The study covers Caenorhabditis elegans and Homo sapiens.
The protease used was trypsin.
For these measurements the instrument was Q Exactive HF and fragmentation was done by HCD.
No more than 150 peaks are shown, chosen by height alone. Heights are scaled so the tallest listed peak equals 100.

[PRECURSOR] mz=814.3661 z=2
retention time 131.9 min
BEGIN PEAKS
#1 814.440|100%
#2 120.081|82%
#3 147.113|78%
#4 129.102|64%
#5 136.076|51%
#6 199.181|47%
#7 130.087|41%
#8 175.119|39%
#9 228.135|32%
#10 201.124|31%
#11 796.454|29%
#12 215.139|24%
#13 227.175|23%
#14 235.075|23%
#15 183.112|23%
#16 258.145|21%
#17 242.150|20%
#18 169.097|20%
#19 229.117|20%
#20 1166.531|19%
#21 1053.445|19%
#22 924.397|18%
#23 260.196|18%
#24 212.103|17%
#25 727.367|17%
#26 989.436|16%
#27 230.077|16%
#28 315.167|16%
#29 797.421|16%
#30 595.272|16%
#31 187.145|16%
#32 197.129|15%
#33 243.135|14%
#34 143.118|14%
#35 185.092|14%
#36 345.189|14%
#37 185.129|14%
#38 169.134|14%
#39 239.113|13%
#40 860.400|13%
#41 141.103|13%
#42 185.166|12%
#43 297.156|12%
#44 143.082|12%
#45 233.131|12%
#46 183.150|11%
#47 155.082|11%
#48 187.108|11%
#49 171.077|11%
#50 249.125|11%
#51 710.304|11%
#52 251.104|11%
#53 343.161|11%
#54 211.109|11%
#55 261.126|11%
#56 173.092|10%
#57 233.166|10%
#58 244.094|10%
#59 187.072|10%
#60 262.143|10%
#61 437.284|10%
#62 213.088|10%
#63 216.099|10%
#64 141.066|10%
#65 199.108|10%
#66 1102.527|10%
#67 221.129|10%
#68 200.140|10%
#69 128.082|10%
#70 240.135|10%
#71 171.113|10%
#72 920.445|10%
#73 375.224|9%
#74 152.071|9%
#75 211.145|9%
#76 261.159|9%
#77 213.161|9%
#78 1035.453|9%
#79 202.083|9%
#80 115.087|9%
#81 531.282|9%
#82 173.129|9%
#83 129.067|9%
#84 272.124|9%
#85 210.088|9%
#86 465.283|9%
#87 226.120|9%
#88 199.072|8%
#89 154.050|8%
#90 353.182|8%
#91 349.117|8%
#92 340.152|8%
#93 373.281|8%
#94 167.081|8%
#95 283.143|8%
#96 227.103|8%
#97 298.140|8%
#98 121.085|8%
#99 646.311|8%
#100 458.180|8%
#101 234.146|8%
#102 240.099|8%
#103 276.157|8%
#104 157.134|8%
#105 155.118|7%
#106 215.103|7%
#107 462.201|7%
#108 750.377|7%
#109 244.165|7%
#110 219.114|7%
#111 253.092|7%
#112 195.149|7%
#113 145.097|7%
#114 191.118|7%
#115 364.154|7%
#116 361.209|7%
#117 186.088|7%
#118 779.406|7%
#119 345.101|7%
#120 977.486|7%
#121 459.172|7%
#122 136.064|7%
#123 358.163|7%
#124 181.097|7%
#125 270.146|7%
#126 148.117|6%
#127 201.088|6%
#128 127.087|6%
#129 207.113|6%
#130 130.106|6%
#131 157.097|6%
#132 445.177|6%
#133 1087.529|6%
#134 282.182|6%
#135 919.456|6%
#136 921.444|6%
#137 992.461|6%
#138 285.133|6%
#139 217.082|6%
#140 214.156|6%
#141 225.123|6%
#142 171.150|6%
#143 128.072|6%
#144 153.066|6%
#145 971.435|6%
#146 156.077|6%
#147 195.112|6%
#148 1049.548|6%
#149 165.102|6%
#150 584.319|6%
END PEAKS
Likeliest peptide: LNSM(+15.99)IEDVDSM(+15.99)VDK
P(correct): 99%
Elemental formula: C65H110N16O28S2; Calculated monoisotopic mass: 1626.7117 Da; Mass error: +3.7 ppm; Bonds covered: 10 of 13; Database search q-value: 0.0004; Taxon: Caenorhabditis elegans
Peak assignments:
- 129.102: y1-H2O
- 130.087: y1-NH3
- 130.106: y1-H2O M+1
- 147.113: y1
- 148.117: y1 M+1
- 200.140: a2
- 211.109: b2-NH3
- 228.135: b2
- 262.143: y2
- 297.156: b3-H2O
- 298.140: b3-NH3
- 315.167: b3
- 361.209: y3
- 445.177: b4-NH3
- 462.201: b4
- 531.282: y5-CH4SO
- 595.272: y5
- 710.304: y6
- 860.400: y8-CH4SO
- 924.397: y8
- 1053.445: y9
- 1102.527: y10-CH4SO
- 1166.531: y10